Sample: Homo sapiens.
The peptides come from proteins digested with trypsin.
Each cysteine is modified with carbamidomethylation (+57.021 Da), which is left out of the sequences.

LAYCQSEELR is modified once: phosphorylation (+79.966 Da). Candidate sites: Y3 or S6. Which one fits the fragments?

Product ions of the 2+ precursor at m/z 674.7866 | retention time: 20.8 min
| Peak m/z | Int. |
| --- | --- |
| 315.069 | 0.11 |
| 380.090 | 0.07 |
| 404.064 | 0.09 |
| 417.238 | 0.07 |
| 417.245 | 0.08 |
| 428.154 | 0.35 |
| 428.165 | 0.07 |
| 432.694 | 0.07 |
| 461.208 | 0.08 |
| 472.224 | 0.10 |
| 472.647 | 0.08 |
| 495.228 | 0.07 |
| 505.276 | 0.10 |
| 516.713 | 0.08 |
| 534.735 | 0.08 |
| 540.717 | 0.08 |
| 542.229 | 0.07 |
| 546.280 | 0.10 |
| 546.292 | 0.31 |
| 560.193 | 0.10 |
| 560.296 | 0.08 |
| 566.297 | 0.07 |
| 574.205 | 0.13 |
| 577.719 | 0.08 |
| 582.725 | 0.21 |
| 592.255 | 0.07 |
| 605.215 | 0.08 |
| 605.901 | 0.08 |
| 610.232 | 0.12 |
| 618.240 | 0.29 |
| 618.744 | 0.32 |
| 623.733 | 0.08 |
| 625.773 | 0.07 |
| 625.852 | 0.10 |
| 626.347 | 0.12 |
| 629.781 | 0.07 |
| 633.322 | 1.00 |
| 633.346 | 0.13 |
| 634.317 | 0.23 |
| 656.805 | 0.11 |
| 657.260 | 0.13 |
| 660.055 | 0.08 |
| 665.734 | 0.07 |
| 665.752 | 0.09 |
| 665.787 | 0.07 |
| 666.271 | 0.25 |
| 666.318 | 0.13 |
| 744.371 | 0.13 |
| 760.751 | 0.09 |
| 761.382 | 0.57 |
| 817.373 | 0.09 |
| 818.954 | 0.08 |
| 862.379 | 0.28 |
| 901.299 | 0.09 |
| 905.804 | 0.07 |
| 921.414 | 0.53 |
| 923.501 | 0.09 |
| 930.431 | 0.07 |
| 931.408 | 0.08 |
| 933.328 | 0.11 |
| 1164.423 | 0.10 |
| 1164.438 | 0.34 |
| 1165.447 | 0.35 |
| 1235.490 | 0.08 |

Judged by y5 at 633.322, y6 at 761.382 and y7 at 921.414, the fit is to Y3 and not to S6. Y3 is the modified position, so the peptide reads LAY[Phospho]CQSEELR.

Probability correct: 99%
Explained peaks: {"417.245": "y3 +ELR", "546.292": "y4 +E", "633.322": "y5 +S", "761.382": "y6 +Q", "921.414": "y7 +C", "461.208": "y7²⁺", "1164.438": "y8 +Y[Phospho]", "582.725": "y8²⁺", "1235.490": "y9 +A", "618.240": "y9²⁺", "428.154": "b3 +LAY[Phospho]", "574.205": "y8-NH3²⁺", "665.787": "prec-H2O²⁺", "666.271": "prec-NH3²⁺", "618.744": "y9²⁺ 13C", "1165.447": "y8 13C"}